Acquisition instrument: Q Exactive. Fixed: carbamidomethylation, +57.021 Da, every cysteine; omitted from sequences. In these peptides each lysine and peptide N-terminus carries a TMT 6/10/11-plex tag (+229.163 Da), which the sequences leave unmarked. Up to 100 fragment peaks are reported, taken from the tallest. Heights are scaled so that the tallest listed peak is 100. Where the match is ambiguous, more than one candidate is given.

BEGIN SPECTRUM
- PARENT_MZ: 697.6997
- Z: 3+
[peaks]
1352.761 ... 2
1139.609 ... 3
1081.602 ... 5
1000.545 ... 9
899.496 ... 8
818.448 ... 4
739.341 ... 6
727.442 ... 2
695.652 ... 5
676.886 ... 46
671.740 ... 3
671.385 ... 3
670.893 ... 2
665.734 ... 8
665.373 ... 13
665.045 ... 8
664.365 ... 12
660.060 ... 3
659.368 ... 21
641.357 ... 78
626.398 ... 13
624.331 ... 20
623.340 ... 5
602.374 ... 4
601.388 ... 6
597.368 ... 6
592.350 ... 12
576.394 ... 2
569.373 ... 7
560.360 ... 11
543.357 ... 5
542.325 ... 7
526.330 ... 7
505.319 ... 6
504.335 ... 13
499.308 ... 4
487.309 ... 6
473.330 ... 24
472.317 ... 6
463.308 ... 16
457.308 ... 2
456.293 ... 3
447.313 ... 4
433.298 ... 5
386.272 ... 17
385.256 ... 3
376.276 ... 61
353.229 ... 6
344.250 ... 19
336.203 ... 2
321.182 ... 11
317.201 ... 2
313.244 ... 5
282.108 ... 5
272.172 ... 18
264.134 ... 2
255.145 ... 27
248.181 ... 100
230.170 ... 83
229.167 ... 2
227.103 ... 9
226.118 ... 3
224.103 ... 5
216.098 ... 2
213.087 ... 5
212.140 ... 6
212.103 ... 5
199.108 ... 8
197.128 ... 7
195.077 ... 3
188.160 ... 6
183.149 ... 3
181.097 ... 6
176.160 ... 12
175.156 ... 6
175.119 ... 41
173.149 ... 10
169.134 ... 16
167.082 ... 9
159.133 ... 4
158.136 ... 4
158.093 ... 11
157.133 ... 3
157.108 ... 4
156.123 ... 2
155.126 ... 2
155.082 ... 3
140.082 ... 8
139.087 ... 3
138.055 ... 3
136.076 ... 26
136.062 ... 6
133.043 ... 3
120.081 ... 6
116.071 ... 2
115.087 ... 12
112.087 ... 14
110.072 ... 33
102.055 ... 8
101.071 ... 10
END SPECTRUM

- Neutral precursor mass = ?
  Evaluating 3 × (m/z − 1.00728) gives 2090.077 Da.

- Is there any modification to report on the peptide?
  Yes, it carries phosphorylation on S3.

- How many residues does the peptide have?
  The peptide is 17 residues long.

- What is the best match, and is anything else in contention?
  RAS[+79.9663]DPVRTGSEGLALPR - 99%

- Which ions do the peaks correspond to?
  102.055  imm E
112.087  imm R-NH3
157.108  y1-H2O
158.093  y1-NH3
175.119  y1
230.170  cleaved tag
255.145  y2-NH3
272.172  y2
321.182  b4-H3PO4++
353.229  int PVR
385.256  y3
386.272  b1
456.293  y4
457.308  b2
526.330  b3-H3PO4
569.373  y5
626.398  y6
641.357  b4-H3PO4
665.045  p-H3PO4+++
665.373  p-H3PO4+++ isotope
676.886  y13++
739.341  b4
899.496  y9
1000.545  y10
1139.609  y11-NH3
1352.761  y13

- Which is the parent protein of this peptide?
  Transcriptional activator GLI3 (GLI3, P10071), residues 1004 to 1020.

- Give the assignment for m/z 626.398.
  The ion y6 gives the peak at m/z 626.398; it corresponds to the last 6 residues (GLALPR), charge 1+.